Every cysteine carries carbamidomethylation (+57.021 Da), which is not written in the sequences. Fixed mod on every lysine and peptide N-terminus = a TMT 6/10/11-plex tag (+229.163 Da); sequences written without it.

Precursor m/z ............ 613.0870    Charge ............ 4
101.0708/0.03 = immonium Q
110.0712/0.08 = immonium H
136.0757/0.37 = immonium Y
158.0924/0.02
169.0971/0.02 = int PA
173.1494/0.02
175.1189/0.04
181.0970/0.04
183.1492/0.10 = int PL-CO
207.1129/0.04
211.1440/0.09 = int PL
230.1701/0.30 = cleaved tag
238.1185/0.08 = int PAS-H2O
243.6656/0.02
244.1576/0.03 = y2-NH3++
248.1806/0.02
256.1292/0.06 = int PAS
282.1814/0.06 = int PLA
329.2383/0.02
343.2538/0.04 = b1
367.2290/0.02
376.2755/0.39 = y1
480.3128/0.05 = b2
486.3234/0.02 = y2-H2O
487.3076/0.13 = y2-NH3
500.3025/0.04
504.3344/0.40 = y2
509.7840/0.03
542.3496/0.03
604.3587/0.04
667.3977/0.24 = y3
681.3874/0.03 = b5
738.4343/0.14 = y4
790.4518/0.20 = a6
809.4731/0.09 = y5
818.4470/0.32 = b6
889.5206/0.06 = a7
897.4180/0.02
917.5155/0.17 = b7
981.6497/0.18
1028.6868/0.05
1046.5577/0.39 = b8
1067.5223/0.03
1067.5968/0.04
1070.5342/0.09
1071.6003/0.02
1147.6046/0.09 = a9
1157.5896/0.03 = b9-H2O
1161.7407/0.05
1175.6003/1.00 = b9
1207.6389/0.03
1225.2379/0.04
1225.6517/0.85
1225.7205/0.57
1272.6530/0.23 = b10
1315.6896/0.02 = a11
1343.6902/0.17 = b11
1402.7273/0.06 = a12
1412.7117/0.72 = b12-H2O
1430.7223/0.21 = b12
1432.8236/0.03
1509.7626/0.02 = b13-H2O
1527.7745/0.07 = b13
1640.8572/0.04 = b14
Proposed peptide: IHGSGHVEEPASPLAAYQK (secure, 99%)
Elemental formula: C104[13C]8H175N27[15N]2O32
Theoretical neutral mass: 2448.3167 Da
Precursor error: +0.9 ppm
Matched intensity: 73%
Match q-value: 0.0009
Protein's organism: Homo sapiens
Precursor neutral mass: 2448.319 Da
Order not fixed by the main ion series: G3-G5

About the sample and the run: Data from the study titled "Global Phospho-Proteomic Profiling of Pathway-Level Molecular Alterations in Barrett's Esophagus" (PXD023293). Species sampled: Homo sapiens. Conditions of this sample: material: esophageal biopsy; multiplexed: Barrett's esophagus, paired adjacent normal and non-Barrett's control biopsies. The protease here was trypsin. Mass spectrometer used: Q Exactive HF-X. Charge deconvolution was applied to those fragments whose charge was readable.